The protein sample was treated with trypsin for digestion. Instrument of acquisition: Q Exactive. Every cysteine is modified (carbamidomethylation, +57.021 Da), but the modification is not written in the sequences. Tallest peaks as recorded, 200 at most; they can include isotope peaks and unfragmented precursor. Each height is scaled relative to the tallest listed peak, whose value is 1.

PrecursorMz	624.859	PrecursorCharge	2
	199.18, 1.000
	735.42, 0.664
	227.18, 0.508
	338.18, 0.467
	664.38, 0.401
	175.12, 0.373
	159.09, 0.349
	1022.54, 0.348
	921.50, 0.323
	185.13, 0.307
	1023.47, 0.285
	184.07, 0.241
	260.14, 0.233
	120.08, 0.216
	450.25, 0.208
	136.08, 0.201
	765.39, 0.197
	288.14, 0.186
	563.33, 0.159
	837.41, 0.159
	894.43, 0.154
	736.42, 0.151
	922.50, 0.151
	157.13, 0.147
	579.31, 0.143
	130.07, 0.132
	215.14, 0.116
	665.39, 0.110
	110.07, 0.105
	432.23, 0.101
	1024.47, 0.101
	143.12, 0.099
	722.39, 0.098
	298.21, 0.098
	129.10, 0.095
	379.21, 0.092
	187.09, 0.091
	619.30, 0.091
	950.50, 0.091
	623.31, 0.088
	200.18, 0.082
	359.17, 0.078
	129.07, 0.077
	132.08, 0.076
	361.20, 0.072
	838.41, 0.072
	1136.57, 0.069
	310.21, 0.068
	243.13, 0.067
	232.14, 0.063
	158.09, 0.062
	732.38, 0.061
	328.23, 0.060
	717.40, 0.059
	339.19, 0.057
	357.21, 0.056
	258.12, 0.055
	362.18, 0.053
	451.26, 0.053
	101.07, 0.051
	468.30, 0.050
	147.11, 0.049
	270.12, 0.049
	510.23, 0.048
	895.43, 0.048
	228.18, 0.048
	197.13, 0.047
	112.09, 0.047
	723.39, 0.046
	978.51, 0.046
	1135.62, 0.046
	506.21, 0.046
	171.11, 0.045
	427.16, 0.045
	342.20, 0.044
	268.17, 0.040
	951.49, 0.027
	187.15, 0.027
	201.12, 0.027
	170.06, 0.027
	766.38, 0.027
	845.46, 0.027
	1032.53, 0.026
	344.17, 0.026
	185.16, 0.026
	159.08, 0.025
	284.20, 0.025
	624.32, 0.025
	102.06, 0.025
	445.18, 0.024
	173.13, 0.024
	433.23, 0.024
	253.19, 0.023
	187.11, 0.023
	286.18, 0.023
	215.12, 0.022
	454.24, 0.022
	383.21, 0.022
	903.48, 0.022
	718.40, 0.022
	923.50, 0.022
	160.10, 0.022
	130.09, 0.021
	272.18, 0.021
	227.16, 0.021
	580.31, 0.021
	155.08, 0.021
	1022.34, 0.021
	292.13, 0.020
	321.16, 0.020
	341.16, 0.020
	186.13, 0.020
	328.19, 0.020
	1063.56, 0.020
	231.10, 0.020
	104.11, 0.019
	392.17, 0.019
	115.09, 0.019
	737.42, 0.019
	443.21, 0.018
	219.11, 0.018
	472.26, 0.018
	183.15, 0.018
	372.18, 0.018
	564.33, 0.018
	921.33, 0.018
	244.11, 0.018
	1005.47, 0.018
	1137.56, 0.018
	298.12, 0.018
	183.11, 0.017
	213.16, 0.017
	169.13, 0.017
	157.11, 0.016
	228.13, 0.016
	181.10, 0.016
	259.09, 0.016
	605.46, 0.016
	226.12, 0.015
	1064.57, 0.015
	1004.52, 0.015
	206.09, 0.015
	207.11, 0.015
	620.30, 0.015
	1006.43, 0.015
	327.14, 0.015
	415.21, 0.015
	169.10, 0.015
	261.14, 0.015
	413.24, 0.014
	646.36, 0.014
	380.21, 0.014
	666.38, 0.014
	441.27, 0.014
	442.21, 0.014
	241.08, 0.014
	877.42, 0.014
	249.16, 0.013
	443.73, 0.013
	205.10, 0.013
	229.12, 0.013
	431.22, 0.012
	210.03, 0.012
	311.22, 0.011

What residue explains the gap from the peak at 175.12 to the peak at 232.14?
The step is 57.02; glycine (G) has residue mass 57.02 and matches it.

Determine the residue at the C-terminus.
Arginine [R].

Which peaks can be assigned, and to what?
y1	175.12
y2	232.14
y3	379.21
y4	450.25
y5	563.33
y6	664.38
y7	735.42
y8	921.50
y9	1022.54
y10	1135.62
b2	227.18
b3	328.23
y1-H2O	157.11
y1-NH3	158.09
y3-H2O	361.20
y3-NH3	362.18
y4-H2O	432.23
y4-NH3	433.23
y6-H2O	646.36
y7-H2O	717.40
y7-NH3	718.40
y8-H2O	903.48
y9-H2O	1004.52
b3-H2O	310.21
a2	199.18
internal LA-CO	157.13
internal LA	185.13
internal LT-CO	187.15
internal LT-H2O	197.13
internal FG	205.10
internal LT	215.14
internal AF	219.11
internal WA	258.12
internal TW-CO	260.14
internal ATL-H2O	268.17
internal TW-H2O	270.12
internal ATL	286.18
internal TW	288.14
internal TWA-H2O	341.16
internal ATLA	357.21
internal TWA	359.17
internal LTWA	472.26
immonium R-NH3	112.09
immonium F	120.08
immonium W	159.09
immonium W isotope	160.10
internal LA isotope	186.13
a2 isotope	200.18
b2 isotope	228.18
internal TW-CO isotope	261.14
b3-H2O isotope	311.22
y3 isotope	380.21
y5 isotope	564.33
y6 isotope	665.39
y7 isotope	736.42
y8 isotope	922.50
y8 2nd isotope	923.50

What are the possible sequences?
LLTWATLAFGR
Confidence in the match: 0.99
Alternative assignments: n/a

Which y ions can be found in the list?
y1, y2, y3, y4, y5, y6, y7, y8, y9 and y10.